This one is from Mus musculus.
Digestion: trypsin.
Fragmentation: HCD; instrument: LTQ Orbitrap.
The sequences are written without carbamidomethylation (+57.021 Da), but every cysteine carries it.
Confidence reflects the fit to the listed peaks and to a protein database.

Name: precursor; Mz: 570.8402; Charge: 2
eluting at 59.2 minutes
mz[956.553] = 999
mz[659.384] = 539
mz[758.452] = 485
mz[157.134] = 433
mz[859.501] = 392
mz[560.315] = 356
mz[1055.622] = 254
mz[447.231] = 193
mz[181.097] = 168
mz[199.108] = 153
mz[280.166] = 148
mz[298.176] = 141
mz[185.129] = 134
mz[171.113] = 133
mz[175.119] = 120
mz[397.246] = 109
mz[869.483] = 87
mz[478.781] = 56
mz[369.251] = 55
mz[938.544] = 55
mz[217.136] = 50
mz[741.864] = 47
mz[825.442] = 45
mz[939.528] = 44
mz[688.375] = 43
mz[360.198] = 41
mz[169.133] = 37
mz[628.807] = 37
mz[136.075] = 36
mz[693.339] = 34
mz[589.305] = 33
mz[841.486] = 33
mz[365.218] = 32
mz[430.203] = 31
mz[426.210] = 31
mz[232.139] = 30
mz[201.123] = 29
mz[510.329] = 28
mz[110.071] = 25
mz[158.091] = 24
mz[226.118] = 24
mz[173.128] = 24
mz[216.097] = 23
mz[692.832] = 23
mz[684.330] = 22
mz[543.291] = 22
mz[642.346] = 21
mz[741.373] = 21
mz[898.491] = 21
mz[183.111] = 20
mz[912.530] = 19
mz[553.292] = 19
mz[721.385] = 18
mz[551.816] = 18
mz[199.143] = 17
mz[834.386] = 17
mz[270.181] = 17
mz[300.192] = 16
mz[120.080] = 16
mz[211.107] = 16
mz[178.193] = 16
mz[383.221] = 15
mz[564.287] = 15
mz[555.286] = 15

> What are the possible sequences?
[+28.0313]-GVPTVVISQGR
Match confidence: 90%
Lower-ranked matches: none

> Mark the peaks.
* 175.119 = y1+ +R
* 232.139 = y2+ +G
* 360.198 = y3+ +Q
* 447.231 = y4+ +S
* 560.315 = y5+ +I
* 659.384 = y6+ +V
* 758.452 = y7+ +V
* 859.501 = y8+ +T
* 956.553 = y9+ +P
* 478.781 = y9++
* 1055.622 = y10+ +V
* 185.129 = b2+ +[+28.0313]-GV
* 158.091 = y1-NH3+
* 430.203 = y4-NH3+
* 543.291 = y5-NH3+
* 841.486 = y8-H2O+
* 938.544 = y9-H2O+
* 939.528 = y9-NH3+
* 365.218 = b4-H2O+
* 157.134 = a2+
* 171.113 = int. PT-CO
* 173.128 = int. TV-CO
* 181.097 = int. PT-H2O
* 183.111 = int. TV-H2O
* 199.108 = int. PT
* 199.143 = int. VV
* 201.123 = int. TV
* 216.097 = int. SQ
* 280.166 = int. VPT-H2O
* 298.176 = int. VPT
* 300.192 = int. TVV
* 397.246 = int. VPTV
* 510.329 = int. PTVVI

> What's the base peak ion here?
Peak m/z 956.553 -> y9+: the last 9 residues (PTVVISQGR), charge 1+.

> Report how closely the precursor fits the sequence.
The calculated m/z is 570.8404, so the error is -0.4 ppm.

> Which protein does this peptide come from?
Dihydropyrimidinase-related protein 4 (Dpysl4, O35098), residues 441 to 451.

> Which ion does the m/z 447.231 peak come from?
Peak at m/z 447.231, assigned y4+: the last 4 residues (SQGR), charge 1+.